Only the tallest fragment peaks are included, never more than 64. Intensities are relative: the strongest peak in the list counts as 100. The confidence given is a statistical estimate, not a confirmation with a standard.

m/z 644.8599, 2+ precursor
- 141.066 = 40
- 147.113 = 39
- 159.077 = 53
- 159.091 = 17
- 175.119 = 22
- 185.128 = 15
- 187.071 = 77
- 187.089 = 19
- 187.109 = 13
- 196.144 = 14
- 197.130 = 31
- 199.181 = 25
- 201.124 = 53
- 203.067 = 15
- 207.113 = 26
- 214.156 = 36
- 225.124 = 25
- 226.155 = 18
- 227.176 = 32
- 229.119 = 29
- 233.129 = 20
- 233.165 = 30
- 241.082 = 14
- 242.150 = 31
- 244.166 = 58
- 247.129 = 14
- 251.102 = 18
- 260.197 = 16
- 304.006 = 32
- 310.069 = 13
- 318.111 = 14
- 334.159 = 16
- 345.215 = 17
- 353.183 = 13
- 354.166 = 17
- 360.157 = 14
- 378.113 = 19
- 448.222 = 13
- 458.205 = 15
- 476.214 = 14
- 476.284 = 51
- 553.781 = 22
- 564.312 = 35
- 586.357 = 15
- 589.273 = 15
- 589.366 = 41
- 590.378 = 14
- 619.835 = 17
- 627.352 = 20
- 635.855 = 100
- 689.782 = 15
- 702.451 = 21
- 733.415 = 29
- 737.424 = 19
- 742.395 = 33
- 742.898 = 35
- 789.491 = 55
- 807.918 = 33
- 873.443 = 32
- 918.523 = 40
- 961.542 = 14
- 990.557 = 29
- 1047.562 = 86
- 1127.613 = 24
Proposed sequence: QLEESLLSLTR, very strong, 99%
Calculated mass: 1287.7034 Da; Precursor error: +1.4 ppm; Bonds covered: 7 of 10; Protein match: Nesprin-3 (SYNE3, A0AAA9SDZ4); Position in protein: 852-862; Precursor neutral mass: 1287.705 Da; Residues the ladder does not order: Q1-L2, S8-T10
Fragment matches:
- 141.066 = 40 "?"
- 147.113 = 39 "?"
- 159.077 = 53 "?"
- 159.091 = 17 "?"
- 175.119 = 22 "y(1)"
- 185.128 = 15 "?"
- 187.071 = 77 "?"
- 187.089 = 19 "?"
- 187.109 = 13 "?"
- 196.144 = 14 "?"
- 197.130 = 31 "?"
- 199.181 = 25 "?"
- 201.124 = 53 "?"
- 203.067 = 15 "?"
- 207.113 = 26 "?"
- 214.156 = 36 "a(2)"
- 225.124 = 25 "b(2)-17"
- 226.155 = 18 "?"
- 227.176 = 32 "?"
- 229.119 = 29 "?"
- 233.129 = 20 "?"
- 233.165 = 30 "?"
- 241.082 = 14 "?"
- 242.150 = 31 "b(2)"
- 244.166 = 58 "?"
- 247.129 = 14 "?"
- 251.102 = 18 "?"
- 260.197 = 16 "?"
- 304.006 = 32 "?"
- 310.069 = 13 "?"
- 318.111 = 14 "?"
- 334.159 = 16 "?"
- 345.215 = 17 "?"
- 353.183 = 13 "b(3)-18"
- 354.166 = 17 "b(3)-17"
- 360.157 = 14 "?"
- 378.113 = 19 "?"
- 448.222 = 13 "?"
- 458.205 = 15 "?"
- 476.214 = 14 "?"
- 476.284 = 51 "y(4)"
- 553.781 = 22 "?"
- 564.312 = 35 "?"
- 586.357 = 15 "?"
- 589.273 = 15 "?"
- 589.366 = 41 "y(5)"
- 590.378 = 14 "?"
- 619.835 = 17 "?"
- 627.352 = 20 "?"
- 635.855 = 100 "precursor-18^2"
- 689.782 = 15 "?"
- 702.451 = 21 "y(6)"
- 733.415 = 29 "?"
- 737.424 = 19 "?"
- 742.395 = 33 "?"
- 742.898 = 35 "?"
- 789.491 = 55 "y(7)"
- 807.918 = 33 "?"
- 873.443 = 32 "?"
- 918.523 = 40 "y(8)"
- 961.542 = 14 "?"
- 990.557 = 29 "?"
- 1047.562 = 86 "y(9)"
- 1127.613 = 24 "?"

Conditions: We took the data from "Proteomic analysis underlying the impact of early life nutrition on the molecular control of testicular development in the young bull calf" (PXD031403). Sample organism: Bos taurus. Digestion enzyme: trypsin. Run on Q Exactive, fragmented with HCD.